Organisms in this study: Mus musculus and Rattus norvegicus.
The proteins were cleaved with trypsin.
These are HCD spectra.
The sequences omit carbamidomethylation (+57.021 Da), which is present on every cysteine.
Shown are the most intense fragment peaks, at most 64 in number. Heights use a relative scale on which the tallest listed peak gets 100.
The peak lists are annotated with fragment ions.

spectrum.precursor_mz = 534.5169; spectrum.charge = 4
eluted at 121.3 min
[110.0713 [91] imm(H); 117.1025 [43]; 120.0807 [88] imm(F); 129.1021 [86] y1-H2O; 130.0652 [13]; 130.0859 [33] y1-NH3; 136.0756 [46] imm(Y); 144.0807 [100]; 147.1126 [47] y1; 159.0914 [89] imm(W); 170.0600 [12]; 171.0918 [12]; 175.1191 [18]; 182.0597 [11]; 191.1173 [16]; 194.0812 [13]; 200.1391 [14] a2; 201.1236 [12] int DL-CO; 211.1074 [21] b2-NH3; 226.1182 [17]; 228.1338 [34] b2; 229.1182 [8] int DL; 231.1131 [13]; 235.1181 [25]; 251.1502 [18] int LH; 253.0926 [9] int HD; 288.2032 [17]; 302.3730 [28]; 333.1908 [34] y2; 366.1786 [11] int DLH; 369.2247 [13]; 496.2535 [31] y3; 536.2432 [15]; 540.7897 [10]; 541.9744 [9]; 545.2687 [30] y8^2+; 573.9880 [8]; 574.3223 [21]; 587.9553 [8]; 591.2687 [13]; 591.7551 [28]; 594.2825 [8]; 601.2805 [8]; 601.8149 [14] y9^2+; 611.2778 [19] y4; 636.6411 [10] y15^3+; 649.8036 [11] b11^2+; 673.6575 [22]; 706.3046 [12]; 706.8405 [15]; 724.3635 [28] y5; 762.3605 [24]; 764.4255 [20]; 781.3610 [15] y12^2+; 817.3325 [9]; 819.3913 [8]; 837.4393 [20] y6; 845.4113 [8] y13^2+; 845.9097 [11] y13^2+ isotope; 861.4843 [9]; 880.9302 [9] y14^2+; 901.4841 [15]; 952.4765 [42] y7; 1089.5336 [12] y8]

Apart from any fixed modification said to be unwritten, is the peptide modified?
Modifications to report: none.

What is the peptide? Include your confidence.
VQFAKDEDLHDILDYWK - secure, 99%

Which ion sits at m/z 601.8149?
The ion y9^2+ gives the peak at m/z 601.8149; it corresponds to the last 9 residues (LHDILDYWK), charge 2+.

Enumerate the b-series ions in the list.
b2 and b11.